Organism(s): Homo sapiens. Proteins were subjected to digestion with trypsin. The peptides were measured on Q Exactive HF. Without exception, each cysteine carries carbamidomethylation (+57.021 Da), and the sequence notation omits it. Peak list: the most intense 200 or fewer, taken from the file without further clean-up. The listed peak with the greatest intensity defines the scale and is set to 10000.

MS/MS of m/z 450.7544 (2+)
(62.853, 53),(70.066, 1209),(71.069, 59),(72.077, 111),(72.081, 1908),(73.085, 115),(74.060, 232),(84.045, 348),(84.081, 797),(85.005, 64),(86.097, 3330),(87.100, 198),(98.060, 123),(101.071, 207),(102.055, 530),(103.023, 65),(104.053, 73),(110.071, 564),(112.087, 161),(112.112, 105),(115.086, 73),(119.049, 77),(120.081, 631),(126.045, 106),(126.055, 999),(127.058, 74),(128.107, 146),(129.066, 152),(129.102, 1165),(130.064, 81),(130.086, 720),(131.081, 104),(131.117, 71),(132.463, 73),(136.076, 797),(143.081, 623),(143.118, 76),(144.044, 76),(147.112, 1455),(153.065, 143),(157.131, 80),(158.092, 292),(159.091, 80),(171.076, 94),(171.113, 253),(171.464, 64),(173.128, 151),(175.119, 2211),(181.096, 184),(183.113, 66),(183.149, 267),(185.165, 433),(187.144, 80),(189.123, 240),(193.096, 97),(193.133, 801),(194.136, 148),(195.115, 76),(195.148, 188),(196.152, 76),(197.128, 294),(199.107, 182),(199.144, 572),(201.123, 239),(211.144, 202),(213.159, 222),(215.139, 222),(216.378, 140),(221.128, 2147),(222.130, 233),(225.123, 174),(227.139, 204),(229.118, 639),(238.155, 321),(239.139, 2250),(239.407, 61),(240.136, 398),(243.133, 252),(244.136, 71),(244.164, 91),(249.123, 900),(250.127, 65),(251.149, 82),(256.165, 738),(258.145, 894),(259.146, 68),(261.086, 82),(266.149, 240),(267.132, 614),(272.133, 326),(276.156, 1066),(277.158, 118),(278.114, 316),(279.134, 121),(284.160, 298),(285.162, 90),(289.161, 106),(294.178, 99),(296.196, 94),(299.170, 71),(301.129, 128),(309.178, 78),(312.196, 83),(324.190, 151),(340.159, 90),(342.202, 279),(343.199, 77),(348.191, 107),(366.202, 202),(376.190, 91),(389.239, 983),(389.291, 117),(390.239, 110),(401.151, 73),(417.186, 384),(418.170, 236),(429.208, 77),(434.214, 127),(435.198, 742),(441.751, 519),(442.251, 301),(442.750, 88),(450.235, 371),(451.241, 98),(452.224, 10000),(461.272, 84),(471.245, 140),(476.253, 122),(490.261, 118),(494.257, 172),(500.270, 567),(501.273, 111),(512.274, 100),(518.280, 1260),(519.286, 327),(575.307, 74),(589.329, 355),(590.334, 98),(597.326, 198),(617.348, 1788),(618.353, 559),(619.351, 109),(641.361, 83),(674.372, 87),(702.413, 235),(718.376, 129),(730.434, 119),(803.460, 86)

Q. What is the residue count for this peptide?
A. It contains 7 residues.

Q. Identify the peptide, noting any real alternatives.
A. [Acetyl]-QLVEIEK
Chance of being right: 85%
Other possibilities: something else [15%]

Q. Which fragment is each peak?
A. 72.081: immonium V, 73.085: immonium V M+1, 84.045: immonium E-H2O, 84.081: immonium K-NH3, 86.097: immonium L/I, 87.100: immonium L/I M+1, 101.071: immonium Q, 102.055: immonium E, 129.102: y1-H2O, 130.086: y1-NH3, 143.081: a1, 147.112: y1, 171.076: b1, 256.165: a2, 258.145: y2-H2O, 259.146: y2-H2O M+1, 266.149: b2-H2O, 267.132: b2-NH3, 276.156: y2, 277.158: y2 M+1, 284.160: b2, 285.162: b2 M+1, 309.178: y5 2+, 324.190: internal LVE-H2O, 342.202: internal LVE, 366.202: b3-NH3, 389.239: y3, 390.239: y3 M+1, 441.751: precursor-H2O 2+, 442.251: precursor-H2O 2+ M+1, 442.750: precursor-H2O 2+ M+2, 471.245: internal VEIE, 494.257: b4-H2O, 500.270: y4-H2O, 501.273: y4-H2O M+1, 512.274: b4, 518.280: y4, 519.286: y4 M+1, 617.348: y5, 618.353: y5 M+1, 619.351: y5 M+2, 730.434: y6